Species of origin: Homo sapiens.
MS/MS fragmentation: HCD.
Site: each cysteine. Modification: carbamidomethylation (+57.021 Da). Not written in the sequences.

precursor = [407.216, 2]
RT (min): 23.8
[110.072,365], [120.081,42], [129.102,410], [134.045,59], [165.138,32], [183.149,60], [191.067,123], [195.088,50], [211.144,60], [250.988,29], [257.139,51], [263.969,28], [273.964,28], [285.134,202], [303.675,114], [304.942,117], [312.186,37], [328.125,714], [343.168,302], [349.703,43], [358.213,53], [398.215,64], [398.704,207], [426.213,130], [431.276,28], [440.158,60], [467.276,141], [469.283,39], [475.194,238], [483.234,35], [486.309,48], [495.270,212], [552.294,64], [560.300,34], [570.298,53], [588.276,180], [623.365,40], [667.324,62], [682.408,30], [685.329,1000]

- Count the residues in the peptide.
  Residues: 7.

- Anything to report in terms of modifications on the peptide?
  No.

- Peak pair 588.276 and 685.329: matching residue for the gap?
  The difference is 97.053, which corresponds to proline (P), residue mass 97.053.

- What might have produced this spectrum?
  KPLFHGD
Estimated probability: 99%

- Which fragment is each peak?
  685.329  y6
328.125  y3
110.072  immonium H
343.168  y6^2
475.194  y4
495.270  internal-PLFH
398.704  parent-NH3^2
285.134  internal-FH
588.276  y5
191.067  y2
303.675  b5-NH3^2
398.215  parent-H2O^2
552.294  internal-PLFHG
667.324  y6-H2O
183.149  internal-PL-CO
211.144  internal-PL
134.045  y1
358.213  internal-PLF
257.139  internal-FH-CO
195.088  internal-HG
486.309  b4
120.081  immonium F
623.365  b5
469.283  b4-NH3
312.186  b5^2